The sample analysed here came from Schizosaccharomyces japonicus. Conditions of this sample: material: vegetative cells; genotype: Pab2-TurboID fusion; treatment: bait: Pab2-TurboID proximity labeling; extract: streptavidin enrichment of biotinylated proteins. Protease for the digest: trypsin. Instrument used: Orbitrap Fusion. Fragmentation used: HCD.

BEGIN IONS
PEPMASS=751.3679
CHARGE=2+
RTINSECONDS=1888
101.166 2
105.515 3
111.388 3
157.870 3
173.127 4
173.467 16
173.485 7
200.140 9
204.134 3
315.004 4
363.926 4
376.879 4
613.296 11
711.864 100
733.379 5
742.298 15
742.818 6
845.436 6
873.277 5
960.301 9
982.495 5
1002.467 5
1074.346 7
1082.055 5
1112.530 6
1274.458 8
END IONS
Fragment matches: 613.30 is y11++, 1112.53 is b9+, 845.44 is y8+, 982.50 is y9+, 204.13 is y2+
Peptide: YLNEHNILDGEGK - 90%
Modifications: none
Chemical formula: C65H100N18O23
Precursor mass error: +0.2 ppm
Matched intensity: 12%
Backbone bonds with an ion: 5 of 12
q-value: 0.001
Observed mass: 1500.721 Da
Residues the ladder does not order: Y1-L2, N3-E4, N6-D9, G10-E11, G12-K13